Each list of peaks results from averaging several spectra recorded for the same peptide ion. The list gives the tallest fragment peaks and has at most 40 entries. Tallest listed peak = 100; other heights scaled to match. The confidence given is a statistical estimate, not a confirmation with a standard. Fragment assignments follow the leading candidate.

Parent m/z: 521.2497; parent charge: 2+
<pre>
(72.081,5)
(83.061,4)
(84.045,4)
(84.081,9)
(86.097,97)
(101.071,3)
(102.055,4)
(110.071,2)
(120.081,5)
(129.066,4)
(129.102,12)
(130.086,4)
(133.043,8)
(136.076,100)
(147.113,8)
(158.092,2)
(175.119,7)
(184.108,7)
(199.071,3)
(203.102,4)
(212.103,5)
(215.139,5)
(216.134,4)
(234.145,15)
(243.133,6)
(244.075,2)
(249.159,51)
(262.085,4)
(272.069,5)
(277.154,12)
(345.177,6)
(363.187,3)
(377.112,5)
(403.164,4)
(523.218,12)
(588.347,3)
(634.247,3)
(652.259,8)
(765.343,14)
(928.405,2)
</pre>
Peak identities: 84.045 -> Imm-E-H2O, 84.081 -> Imm-K-NH3, 86.097 -> Imm-L/I, 102.055 -> Imm-E, 129.102 -> y1-H2O, 130.086 -> y1-NH3, 133.043 -> Imm-C(cam), 136.076 -> Imm-Y, 147.113 -> y1, 215.139 -> int(LE-CO), 216.134 -> y2-H2O, 234.145 -> y2, 243.133 -> int(LE), 249.159 -> a2, 277.154 -> b2, 345.177 -> y3-H2O, 363.187 -> y3, 377.112 -> int(C[+57.0215]ES), 403.164 -> int(LEC[+57.0215]), 523.218 -> y4, 634.247 -> y5-H2O, 652.259 -> y5, 765.343 -> y6, 928.405 -> y7
Candidate peptides: {"LYLEC[+57.0215]ESK": "99%"}
Modifications: carbamidomethylation on C5; Monoisotopic mass: 1040.4848 Da; Bond coverage: 7 of 7; Order not shown by the fragments: none

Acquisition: The analysed material came from Escherichia coli. Acquired with HCD fragmentation.